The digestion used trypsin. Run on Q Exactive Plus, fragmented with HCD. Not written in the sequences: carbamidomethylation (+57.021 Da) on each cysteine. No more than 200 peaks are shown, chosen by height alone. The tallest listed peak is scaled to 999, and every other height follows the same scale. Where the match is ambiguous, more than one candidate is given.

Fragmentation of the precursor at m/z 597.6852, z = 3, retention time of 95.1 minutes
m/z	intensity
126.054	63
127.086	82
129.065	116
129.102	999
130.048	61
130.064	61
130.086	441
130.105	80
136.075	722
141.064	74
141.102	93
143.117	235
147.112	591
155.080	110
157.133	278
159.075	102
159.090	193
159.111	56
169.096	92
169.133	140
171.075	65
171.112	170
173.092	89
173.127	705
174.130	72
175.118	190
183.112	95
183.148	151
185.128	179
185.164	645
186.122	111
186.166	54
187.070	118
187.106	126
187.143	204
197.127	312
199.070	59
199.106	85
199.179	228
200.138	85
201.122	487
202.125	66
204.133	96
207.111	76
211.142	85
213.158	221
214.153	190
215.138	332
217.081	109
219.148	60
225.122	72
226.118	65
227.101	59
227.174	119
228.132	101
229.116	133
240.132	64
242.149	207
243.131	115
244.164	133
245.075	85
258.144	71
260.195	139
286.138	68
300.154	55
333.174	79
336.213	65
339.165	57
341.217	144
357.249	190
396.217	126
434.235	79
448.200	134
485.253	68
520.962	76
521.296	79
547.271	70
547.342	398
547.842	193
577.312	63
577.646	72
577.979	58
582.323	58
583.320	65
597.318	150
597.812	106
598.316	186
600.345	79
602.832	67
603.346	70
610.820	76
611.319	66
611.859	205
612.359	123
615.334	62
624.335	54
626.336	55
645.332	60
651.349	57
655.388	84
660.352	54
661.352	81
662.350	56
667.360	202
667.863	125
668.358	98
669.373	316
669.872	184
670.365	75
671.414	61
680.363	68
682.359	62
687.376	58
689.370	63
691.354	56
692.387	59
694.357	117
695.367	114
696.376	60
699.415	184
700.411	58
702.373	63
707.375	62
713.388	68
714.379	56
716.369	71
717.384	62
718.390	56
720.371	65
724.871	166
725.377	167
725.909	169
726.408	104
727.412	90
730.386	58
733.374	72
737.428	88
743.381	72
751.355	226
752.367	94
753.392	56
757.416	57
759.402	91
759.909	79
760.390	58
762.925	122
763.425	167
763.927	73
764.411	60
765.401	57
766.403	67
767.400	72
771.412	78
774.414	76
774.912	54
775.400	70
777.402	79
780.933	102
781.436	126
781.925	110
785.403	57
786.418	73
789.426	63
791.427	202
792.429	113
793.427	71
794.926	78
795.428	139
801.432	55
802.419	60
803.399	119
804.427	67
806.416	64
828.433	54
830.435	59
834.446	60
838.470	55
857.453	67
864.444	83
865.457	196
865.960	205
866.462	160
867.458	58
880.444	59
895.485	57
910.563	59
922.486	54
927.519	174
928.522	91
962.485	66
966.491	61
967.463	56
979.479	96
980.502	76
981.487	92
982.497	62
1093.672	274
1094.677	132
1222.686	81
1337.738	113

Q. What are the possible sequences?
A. VIQIDEPAIREGLPLK
Confidence: almost certain, 99%

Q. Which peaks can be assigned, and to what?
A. 129.102 -> y1-H2O | 130.086 -> y1-NH3 | 147.112 -> y1 | 185.164 -> a2 | 186.166 -> a2+i | 213.158 -> b2 | 260.195 -> y2 | 300.154 -> internal EGL | 341.217 -> b3 | 357.249 -> y3 | 547.342 -> y10^2 | 547.842 -> y10^2+i | 603.346 -> y11-NH3^2 | 611.859 -> y11^2 | 612.359 -> y11^2+i | 624.335 -> b11-NH3^2 | 661.352 -> b12^2 | 669.373 -> y12^2 | 669.872 -> y12^2+i | 680.363 -> b6-H2O | 725.909 -> y13^2 | 726.408 -> y13^2+i | 757.416 -> b14-H2O^2 | 777.402 -> b7-H2O | 780.933 -> y14-H2O^2 | 781.436 -> y14-NH3^2 | 795.428 -> b7 | 1093.672 -> y10 | 1094.677 -> y10+i | 1337.738 -> y12
Probable co-eluting peptide: TIRQTVIDLGFVDGEK, 3+, precursor 597.66. Ions: 215.138 -> b2 | 333.174 -> y3 | 448.200 -> y4 | 547.271 -> y5 | 600.345 -> b5 | 699.415 -> b6 | 751.355 -> y7 | 864.444 -> y8 | 927.519 -> b8